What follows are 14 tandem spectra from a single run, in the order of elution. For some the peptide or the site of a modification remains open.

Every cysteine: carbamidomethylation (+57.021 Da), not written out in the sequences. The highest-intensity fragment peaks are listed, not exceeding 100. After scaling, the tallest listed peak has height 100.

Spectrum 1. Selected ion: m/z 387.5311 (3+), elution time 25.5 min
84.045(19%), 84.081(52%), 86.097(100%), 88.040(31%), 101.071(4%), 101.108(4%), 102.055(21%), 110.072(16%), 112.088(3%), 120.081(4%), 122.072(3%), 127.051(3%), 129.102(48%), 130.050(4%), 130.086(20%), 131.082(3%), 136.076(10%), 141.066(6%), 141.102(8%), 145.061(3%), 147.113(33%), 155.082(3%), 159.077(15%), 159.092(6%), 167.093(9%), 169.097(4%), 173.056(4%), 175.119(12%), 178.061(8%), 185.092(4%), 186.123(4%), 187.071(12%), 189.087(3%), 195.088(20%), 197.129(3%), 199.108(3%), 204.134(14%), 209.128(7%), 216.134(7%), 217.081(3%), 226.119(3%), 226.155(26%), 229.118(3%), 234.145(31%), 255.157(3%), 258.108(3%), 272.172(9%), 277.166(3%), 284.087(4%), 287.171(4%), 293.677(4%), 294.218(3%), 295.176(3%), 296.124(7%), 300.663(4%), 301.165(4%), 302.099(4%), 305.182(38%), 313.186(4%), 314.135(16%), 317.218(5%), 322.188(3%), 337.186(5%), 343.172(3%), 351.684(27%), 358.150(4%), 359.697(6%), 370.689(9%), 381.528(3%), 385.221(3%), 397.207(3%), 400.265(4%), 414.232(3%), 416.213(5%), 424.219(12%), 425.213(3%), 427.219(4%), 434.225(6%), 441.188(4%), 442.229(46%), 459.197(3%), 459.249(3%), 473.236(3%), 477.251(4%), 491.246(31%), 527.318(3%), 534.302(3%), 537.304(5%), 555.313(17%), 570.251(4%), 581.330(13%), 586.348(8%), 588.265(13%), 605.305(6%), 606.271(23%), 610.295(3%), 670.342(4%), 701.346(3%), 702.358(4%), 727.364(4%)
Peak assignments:
Imm-L/I: 86.097
Imm-K-17: 84.081
y1-18: 129.102
b4: 442.229
y3: 305.182
y1: 147.113
y5: 491.246
y2: 234.145
b2: 226.155
y6: 606.271
Imm-E: 102.055
y1-17: 130.086
Imm-E-18: 84.045
b5: 555.313
int PSE: 314.135
int AS: 159.077
y6-18: 588.265
b4-18: 424.219
int GE: 187.071
y2-18: 216.134
int PSE-18: 296.124
b2-17: 209.128
int AS-18: 141.066
y4: 434.225
y4-18: 416.213
b5-18: 537.304
y3-18: 287.171
a1: 101.108
int N(+0.98)G: 173.056
int PSEL: 427.219
b6: 670.342
int N(+0.98)GE: 302.099
b7: 727.364
int PS: 185.092
int N(+0.98)GE-18: 284.087
b3: 313.186
int N(+0.98)G-28: 145.061
a5: 527.318
y5-18: 473.236
int SE: 217.081
int SE-28: 189.087
b3-18: 295.176
int GEA: 258.108
y7-18: 701.346
int AS-28: 131.082
precursor-18^3+: 381.528
int LN(+0.98): 229.118
a4: 414.232
Rank 1: KPSELN(+0.98)GEASK, very high
Mods: deamidation on N6 | Explained intensity: 67% | Protein: CD44 antigen (Cd44, P15379) | Position in protein: 731-741

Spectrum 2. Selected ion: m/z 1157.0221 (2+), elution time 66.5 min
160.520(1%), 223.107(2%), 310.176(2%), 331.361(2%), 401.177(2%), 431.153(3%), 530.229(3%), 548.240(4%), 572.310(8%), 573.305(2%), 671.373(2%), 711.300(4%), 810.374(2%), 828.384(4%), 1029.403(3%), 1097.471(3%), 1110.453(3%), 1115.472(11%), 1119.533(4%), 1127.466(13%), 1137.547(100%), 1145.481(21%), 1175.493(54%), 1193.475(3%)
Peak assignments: none made
Rank 1: no peptide assigned

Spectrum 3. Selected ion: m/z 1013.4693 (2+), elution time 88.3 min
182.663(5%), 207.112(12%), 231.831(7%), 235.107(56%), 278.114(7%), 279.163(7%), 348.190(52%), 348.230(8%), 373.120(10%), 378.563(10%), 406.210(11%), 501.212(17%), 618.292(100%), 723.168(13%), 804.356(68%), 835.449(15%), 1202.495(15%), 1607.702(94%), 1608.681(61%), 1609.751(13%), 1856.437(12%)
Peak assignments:
y5: 618.292
y15: 1607.702
y15^2+: 804.356
b2: 235.107
b3: 348.190
int PDCK: 501.212
a2: 207.112
y3: 406.210
int PDC: 373.120
Rank 1: YALAPGSQSSDMSLPDCKV, high
Mods: only the fixed ones | Explained intensity: 71%

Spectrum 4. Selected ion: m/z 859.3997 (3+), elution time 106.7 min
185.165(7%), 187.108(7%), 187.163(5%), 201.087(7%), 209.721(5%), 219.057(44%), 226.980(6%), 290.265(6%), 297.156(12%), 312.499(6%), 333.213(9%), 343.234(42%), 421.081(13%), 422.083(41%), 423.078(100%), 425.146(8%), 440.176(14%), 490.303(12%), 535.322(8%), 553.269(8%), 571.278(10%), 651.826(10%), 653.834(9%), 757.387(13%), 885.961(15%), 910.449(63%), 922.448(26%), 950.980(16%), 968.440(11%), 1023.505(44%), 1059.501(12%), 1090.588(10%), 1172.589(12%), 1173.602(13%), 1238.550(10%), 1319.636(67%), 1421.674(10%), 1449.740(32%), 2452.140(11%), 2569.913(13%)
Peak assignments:
y12: 1319.636
y9: 1023.505
y3: 343.234
y8: 922.448
y4: 490.303
int PAQ: 297.156
y12-17^2+: 651.826
b6-18: 571.278
int CYT: 425.146
b2: 187.108
Rank 1: SVSDSILECYTPAQTTSDEFPVK picked at isotope +2, moderate; or SVSDSILECYTPAQ(+0.98)TTSDEFPVK picked at isotope +1, very low
Either deamidation, or the instrument picked a heavier isotope.
Protein: Hepatocyte growth factor receptor (Met, P16056) | Position in protein: 700-722

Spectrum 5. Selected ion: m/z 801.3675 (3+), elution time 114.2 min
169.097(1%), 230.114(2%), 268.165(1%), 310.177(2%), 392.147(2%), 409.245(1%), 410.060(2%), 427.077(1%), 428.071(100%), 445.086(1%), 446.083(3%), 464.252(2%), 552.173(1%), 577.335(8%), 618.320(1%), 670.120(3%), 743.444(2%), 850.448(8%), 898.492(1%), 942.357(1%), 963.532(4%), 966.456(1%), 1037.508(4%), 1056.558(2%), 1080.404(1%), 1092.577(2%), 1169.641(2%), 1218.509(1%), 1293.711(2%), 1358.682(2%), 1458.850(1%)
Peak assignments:
y5: 577.335
y7: 850.448
y8: 963.532
y9: 1092.577
b3: 392.147
y2: 310.177
b4: 552.173
b9: 1080.404
y3: 409.245
Rank 1: FDECPSGTWTQEICLPAVYK picked at isotope +1, high
Mods: only the fixed ones | Explained intensity: 17% | Protein: Hepatocyte growth factor receptor (Met, P16056) | Position in protein: 547-566

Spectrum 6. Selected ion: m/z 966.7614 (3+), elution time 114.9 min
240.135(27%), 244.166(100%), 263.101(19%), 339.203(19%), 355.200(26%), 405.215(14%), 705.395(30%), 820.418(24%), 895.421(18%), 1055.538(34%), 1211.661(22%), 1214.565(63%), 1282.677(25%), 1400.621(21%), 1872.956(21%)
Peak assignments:
y2: 244.166
y10: 1214.565
y6: 705.395
b3-18: 240.135
y3-17: 355.200
y7: 820.418
y12: 1400.621
b4-18: 339.203
int IYQ: 405.215
Rank 1: VASVFDFNACQEQDACSFDGIYQPK picked at isotope +2, low

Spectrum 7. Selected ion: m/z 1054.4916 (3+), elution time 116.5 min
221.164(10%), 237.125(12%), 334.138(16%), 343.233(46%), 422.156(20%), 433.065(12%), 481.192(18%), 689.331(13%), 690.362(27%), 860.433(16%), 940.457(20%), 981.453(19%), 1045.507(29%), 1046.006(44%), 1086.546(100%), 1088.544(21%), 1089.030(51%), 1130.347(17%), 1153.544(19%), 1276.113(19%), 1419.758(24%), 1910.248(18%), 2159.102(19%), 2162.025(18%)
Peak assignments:
y9: 1086.546
y5: 690.362
y20^2+: 1088.544
int YEE: 422.156
y23^2+: 1276.113
b4: 481.192
b3-18: 334.138
Rank 1: STYEEFVEGTGSLEEDTSLPEGLKDWNK picked at isotope +1, low

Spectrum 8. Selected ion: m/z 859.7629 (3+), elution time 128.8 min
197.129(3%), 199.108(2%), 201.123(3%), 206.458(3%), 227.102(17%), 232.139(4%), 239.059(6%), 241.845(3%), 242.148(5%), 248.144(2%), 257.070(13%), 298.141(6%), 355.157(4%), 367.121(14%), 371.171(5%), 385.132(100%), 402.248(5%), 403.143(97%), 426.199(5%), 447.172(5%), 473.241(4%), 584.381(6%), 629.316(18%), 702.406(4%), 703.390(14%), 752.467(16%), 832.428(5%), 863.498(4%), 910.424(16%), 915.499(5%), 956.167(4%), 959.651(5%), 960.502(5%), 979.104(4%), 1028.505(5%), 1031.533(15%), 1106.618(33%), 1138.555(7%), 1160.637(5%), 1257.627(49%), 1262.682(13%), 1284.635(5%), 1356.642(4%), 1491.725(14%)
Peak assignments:
y12: 1257.627
y12^2+: 629.316
y10: 1031.533
y14: 1491.725
y7: 703.390
int PEA: 298.141
y9: 960.502
y4: 402.248
b4-17: 447.172
y8: 832.428
int PEAQ: 426.199
y2: 232.139
a2: 248.144
Rank 1: QFGMAPSIGPVSFPEAQEGLMGIGR picked at isotope +1, high
Mods: none | Explained intensity: 26% | Protein: Mitochondrial inner membrane m-AAA protease component paraplegin (Spg7, Q3ULF4) | Position in protein: 664-688

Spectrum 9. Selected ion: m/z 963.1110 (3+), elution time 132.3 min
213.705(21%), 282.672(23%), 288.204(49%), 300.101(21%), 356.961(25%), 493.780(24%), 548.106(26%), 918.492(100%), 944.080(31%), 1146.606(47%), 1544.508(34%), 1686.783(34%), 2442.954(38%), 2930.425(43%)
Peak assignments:
y8: 918.492
y2: 288.204
y10: 1146.606
Rank 1: SSPGSMEQAALGDSAGYMEVSLDSLDLR picked at isotope +1, low

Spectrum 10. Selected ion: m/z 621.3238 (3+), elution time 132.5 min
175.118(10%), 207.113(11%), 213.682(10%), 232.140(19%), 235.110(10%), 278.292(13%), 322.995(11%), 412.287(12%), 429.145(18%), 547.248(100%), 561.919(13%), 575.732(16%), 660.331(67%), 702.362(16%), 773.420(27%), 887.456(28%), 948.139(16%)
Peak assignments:
y5: 547.248
y6: 660.331
y8: 887.456
y7: 773.420
y2: 232.140
a2: 207.113
y1: 175.118
b2: 235.110
Rank 1: FSPLTANLMNLLAEN(+0.98)GR, high
Mods: deamidation on N15 | Explained intensity: 68% | Protein: ATP synthase peripheral stalk subunit OSCP, mitochondrial (Atp5po, Q9DB20) | Position in protein: 101-117

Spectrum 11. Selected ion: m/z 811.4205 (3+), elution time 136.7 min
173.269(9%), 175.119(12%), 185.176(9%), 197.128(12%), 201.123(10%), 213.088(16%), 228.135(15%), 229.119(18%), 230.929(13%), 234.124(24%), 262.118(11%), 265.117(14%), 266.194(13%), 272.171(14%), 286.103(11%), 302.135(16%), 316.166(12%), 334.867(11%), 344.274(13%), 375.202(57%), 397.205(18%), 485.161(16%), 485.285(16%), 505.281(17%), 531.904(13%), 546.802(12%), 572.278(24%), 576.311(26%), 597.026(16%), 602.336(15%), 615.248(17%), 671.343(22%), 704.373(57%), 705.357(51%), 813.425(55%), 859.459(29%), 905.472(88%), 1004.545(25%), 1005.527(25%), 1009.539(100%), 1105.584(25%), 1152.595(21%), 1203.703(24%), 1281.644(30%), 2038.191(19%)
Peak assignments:
y8: 905.472
y6: 705.357
y5: 576.311
y9: 1004.545
y10: 1105.584
b4-18: 397.205
int PECID: 615.248
b3: 302.135
y1: 175.119
Rank 1: EATLLPECIDALTVSLESVQSR picked at isotope +1, high
Mods: only the fixed ones | Explained intensity: 26% | Protein: Nesprin-2 (Syne2, Q6ZWQ0) | Position in protein: 4586-4607

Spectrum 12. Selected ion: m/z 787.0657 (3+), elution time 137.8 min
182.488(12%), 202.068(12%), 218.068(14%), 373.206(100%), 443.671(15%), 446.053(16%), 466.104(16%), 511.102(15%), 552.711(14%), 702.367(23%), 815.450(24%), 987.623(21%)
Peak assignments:
y3: 373.206
y7: 815.450
y6: 702.367
Rank 1: LWDAESQEAGLETLLSEIPEK picked at isotope +1, low

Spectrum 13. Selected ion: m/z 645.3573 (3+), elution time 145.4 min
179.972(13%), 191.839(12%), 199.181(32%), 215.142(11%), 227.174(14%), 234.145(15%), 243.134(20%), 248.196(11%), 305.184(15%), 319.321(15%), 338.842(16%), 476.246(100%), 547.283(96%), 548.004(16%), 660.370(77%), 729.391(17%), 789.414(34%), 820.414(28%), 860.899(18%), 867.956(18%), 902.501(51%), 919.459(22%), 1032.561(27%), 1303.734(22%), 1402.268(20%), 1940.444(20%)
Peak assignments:
y5: 476.246
y6: 547.283
y7: 660.370
y9: 902.501
y8: 789.414
a2: 199.181
b9: 1032.561
int LE: 243.134
y3: 305.184
y2: 234.145
b2: 227.174
int LT: 215.142
Rank 1: ILEYLTAEVLELAGNASK, high
Mods: none | Explained intensity: 66%

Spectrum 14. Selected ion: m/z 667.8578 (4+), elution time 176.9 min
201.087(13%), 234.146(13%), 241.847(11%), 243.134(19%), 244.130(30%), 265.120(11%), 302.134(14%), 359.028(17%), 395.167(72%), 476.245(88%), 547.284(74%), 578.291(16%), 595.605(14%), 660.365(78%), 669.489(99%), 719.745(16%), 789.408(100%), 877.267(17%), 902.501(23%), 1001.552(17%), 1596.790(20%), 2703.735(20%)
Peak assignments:
y8: 789.408
y5: 476.245
y7: 660.365
y6: 547.284
b3: 244.130
y9: 902.501
int LE: 243.134
y10: 1001.552
int TAE: 302.134
y2: 234.146
int AE: 201.087
Rank 1: TAAVYSAAILEYLTAEVLELAGNASK, high
Mods: none | Explained intensity: 60%

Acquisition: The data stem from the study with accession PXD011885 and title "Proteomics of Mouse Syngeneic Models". Sample species: Mus musculus. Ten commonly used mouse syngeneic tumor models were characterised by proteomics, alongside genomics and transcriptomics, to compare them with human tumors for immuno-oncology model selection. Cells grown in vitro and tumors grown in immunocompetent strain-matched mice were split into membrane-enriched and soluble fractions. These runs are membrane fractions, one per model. Lysis in 100 mM sodium carbonate; 20,000 g pellet as membrane fraction solubilised in RIPA; FASP digestion with trypsin/LysC; nano-LC C18 EASY-Spray column on Q Exactive, label-free (LFQ). The sample: strain: 4T1; tumor type: breast cancer; extract: membrane-enriched fraction. The digest was prepared with trypsin. How were the spectra acquired? On Q Exactive, using HCD.